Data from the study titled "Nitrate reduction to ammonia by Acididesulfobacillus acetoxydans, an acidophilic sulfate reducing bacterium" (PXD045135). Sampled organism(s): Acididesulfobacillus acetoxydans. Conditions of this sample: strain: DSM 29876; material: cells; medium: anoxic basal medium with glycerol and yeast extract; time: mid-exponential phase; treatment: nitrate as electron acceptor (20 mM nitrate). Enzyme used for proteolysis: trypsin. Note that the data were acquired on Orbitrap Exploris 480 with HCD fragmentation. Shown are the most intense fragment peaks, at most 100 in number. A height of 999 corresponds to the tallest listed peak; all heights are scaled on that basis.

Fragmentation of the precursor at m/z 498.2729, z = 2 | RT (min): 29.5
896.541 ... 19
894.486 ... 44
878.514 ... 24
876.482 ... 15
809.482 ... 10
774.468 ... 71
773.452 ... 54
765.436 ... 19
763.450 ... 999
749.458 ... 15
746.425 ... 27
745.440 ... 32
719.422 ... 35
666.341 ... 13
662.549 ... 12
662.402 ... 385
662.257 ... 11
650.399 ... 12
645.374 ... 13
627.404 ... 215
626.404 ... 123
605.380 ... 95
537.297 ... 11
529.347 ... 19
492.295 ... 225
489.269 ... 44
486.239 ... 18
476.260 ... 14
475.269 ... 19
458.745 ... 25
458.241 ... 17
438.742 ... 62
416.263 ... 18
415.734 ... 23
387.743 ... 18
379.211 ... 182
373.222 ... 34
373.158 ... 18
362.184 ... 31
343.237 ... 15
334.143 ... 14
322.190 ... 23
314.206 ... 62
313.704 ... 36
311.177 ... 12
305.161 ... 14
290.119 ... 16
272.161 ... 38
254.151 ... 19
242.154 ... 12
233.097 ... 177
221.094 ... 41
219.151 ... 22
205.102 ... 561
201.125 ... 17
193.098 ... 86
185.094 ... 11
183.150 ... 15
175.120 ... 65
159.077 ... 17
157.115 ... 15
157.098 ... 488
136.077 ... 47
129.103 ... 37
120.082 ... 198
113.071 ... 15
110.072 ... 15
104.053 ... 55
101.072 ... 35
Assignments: 175.12 y(1)+, 322.19 y(2)+, 379.21 y(3)+, 492.30 y(4)+, 605.38 y(5)+, 662.40 y(6)+, 763.45 y(7)+, 894.49 y(8)+, 233.10 b(2)+, 334.14 b(3)+, 305.16 y(2)-NH3+, 362.18 y(3)-NH3+, 475.27 y(4)-NH3+, 645.37 y(6)-NH3+, 745.44 y(7)-H2O+, 746.43 y(7)-NH3+, 373.22 y(7)-H2O++, 876.48 y(8)-H2O+, 438.74 y(8)-H2O++, 373.16 b(4)-H2O+, 486.24 b(5)-H2O+, 205.10 a(2)+, 489.27 precursor-H2O++, 159.08 int TG, 254.15 int TGL-H2O, 272.16 int TGL, 290.12 int MTG, 104.05 immonium M, 120.08 immonium F
Possible sequences:
1. TMTGLLGFR (prob. 99%)
Monoisotopic mass: 994.5270 Da
Precursor mass error: +4.3 ppm
Matched intensity: 66%
Bond coverage: 8 of 8
Protein's organism: Acididesulfobacillus acetoxydans
Stretches of unproven order: none